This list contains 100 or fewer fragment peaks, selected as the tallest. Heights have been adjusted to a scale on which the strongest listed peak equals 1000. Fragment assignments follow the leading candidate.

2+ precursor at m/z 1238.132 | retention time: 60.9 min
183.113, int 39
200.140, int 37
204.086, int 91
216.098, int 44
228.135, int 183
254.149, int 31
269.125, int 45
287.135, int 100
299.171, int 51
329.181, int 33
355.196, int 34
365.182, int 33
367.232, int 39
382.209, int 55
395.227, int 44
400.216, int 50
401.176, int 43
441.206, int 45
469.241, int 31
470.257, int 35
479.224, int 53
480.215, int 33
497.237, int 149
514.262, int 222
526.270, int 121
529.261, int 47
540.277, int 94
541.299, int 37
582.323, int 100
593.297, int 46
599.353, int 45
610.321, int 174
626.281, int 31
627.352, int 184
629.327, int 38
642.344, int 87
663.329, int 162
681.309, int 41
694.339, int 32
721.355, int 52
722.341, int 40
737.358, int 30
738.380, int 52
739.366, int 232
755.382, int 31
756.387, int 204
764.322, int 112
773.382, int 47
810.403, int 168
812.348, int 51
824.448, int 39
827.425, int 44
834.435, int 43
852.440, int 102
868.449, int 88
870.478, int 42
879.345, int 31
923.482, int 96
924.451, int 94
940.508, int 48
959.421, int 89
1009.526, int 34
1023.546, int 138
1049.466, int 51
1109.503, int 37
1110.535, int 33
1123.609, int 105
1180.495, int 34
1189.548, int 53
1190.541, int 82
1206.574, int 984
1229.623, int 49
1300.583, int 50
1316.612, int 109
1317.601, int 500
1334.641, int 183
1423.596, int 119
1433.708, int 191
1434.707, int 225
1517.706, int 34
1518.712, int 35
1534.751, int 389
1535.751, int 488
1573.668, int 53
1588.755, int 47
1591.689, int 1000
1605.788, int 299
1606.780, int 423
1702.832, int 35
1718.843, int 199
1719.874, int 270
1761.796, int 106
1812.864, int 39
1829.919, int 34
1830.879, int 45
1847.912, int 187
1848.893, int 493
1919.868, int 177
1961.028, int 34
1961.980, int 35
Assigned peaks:
m/z 395.227: y(3)
m/z 526.270: y(4)
m/z 663.329: y(5)
m/z 810.403: y(6)
m/z 924.451: y(7)
m/z 1109.503: y(9)
m/z 1206.574: y(10)
m/z 1334.641: y(11)
m/z 1433.708: y(12)
m/z 1534.751: y(13)
m/z 1605.788: y(14)
m/z 1718.843: y(15)
m/z 1847.912: y(16)
m/z 1961.028: y(17)
m/z 228.135: b(2)
m/z 299.171: b(3)
m/z 400.216: b(4)
m/z 514.262: b(5)
m/z 627.352: b(6)
m/z 756.387: b(7)
m/z 940.508: b(9)
m/z 1189.548: y(10)-17
m/z 1316.612: y(11)-18
m/z 1317.601: y(11)-17
m/z 1517.706: y(13)-17
m/z 1588.755: y(14)-17
m/z 1829.919: y(16)-18
m/z 1830.879: y(16)-17
m/z 382.209: b(4)-18
m/z 497.237: b(5)-17
m/z 610.321: b(6)-17
m/z 738.380: b(7)-18
m/z 739.366: b(7)-17
m/z 852.440: b(8)-17
m/z 923.482: b(9)-17
m/z 1023.546: b(10)-18
m/z 1123.609: b(11)-17
m/z 200.140: a(2)
m/z 599.353: a(6)
m/z 216.098: int(TN)
m/z 269.125: int(NAT-18)
m/z 287.135: int(NAT)
m/z 329.181: int(TNI)
m/z 401.176: int(NATN)
m/z 681.309: int(PGQNFH)
m/z 1190.541: y(10)-17 M+1
m/z 1434.707: y(12) M+1
m/z 1518.712: y(13)-17 M+1
m/z 1535.751: y(13) M+1
m/z 1606.780: y(14) M+1
Proposed peptide: LNATNIELATVQPGQNFHMFTK selected as M+1
How sure: 90%
Other candidates: none close
Mods: none; Theoretical neutral mass: 2473.2424 Da; Explained intensity: 64%; Order taken from the database: L1-N2, G14-Q15, F20-K22

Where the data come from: Species: Homo sapiens. Sample conditions: strain: HCA2-hTert; material: primary fibroblasts; genotype: ATG5 knockout; treatment: heavy SILAC labeling (13C6 Arg, 13C6 Lys); time: 4 days of labeling; medium: SILAC MEM with 15% dialyzed FBS; setting: confluent quiescent culture; fraction: 7. The proteins underwent trypsin digestion. MS/MS fragmentation: HCD.